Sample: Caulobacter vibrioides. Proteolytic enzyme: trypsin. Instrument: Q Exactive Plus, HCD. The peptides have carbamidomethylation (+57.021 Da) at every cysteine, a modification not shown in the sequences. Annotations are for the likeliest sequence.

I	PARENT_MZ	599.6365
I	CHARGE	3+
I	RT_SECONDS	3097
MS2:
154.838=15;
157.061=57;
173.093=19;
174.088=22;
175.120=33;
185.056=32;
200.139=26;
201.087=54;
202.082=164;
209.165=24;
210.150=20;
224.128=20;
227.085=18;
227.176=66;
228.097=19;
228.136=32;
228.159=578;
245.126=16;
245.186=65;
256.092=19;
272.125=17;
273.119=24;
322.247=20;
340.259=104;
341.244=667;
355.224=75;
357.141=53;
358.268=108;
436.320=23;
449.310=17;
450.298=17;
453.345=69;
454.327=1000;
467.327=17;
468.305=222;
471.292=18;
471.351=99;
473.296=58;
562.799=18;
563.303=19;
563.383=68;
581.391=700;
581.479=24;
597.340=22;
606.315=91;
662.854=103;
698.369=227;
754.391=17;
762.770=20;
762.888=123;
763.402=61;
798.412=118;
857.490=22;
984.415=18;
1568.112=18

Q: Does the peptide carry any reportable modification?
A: The answer is no.

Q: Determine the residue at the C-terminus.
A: The residue is arginine (R).

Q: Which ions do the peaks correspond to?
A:
mz,ion
174.09,a2
175.12,y1
185.06,b2-NH3
202.08,b2
245.13,a3
256.09,b3-NH3
273.12,b3
473.30,y4
562.80,y9++
563.30,y9++ isotope
606.32,y10++
662.85,y11++
698.37,y12++
754.39,y13-NH3++
762.89,y13++
798.41,y14++

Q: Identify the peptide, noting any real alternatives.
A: SNAEALSFFELDAARR
Reliability: confident, 99%

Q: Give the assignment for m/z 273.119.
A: Ion b3 is the peak at m/z 273.119: the first 3 residues (SNA), charge 1+.

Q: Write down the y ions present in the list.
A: y1, y4, y9, y10, y11, y12, y13 and y14.